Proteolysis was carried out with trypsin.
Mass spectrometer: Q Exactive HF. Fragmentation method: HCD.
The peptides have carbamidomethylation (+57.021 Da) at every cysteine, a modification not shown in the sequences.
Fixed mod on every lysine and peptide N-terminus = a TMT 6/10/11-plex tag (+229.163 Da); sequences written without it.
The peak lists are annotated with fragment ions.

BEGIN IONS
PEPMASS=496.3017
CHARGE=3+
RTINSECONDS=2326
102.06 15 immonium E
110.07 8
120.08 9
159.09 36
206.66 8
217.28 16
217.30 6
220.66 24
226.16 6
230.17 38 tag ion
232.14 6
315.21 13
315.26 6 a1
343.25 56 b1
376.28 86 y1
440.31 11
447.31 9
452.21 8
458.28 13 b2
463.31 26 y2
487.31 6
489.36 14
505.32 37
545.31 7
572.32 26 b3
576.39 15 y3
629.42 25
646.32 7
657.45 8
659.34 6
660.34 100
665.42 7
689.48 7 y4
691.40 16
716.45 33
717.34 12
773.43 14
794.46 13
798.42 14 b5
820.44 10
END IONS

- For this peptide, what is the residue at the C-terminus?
  K (lysine).

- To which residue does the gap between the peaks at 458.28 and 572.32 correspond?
  The difference is 114.04, which corresponds to asparagine (N), residue mass 114.04.

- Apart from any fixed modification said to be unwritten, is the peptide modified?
  Modifications to report: none.

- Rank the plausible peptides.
  IDNPELISK (0.99)
Probably co-isolated: LPPQEWEK (3+), giving b2 440.31, y2 505.32, b4 665.42, y3 691.40, b5 794.46, y4 820.44